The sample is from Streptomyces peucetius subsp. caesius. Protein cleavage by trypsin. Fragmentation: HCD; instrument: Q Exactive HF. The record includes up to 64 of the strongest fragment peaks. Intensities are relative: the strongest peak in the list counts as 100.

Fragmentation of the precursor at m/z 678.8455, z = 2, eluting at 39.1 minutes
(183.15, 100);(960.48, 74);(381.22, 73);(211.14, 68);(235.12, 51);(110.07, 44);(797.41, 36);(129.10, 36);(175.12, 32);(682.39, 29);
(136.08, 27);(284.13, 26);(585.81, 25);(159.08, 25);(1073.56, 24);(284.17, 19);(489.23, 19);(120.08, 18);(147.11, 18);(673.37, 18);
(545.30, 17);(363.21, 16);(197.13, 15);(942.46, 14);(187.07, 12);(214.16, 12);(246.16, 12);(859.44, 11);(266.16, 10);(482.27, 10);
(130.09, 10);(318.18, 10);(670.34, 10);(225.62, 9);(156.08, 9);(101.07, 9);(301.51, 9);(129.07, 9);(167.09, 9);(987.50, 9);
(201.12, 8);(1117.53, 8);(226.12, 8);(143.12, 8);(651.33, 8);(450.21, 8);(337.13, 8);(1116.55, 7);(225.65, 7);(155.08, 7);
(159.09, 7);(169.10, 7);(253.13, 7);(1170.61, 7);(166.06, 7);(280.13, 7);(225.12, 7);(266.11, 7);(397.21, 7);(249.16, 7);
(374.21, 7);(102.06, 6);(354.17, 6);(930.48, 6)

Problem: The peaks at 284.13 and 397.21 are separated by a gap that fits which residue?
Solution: The gap is 113.08, which matches leucine or isoleucine (L/I), residue mass 113.08.

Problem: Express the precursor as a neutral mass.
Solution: Neutral mass = 2 × (m/z − 1.00728) = 1355.676 Da.

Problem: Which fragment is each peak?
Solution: 147.11 is y(1) +K | 284.17 is y(2) +H | 381.22 is y(3) +P | 482.27 is y(4) +T | 682.39 is y(6) +SL | 797.41 is y(7) +D | 960.48 is y(8) +Y | 1073.56 is y(9) +L | 1170.61 is y(10) +P | 585.81 is y(10)^2 | 187.07 is b(2) +DA | 284.13 is b(3) +P | 397.21 is b(4) +L | 129.10 is y(1)-H2O | 130.09 is y(1)-NH3 | 266.16 is y(2)-H2O | 363.21 is y(3)-H2O | 942.46 is y(8)-H2O | 266.11 is b(3)-H2O | 159.08 is a(2) | 670.34 is precursor-NH3^2 | 169.10 is internal-AP | 183.15 is internal-PL-CO | 201.12 is internal-SL | 211.14 is internal-PL | 235.12 is internal-PH | 374.21 is internal-PLY | 489.23 is internal-PLYD | 110.07 is imm. H | 136.08 is imm. Y

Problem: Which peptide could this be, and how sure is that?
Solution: DAPLYDSLTPHK, 99%

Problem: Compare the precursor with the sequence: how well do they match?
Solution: Theoretical m/z 678.8433; mass error +3.2 ppm.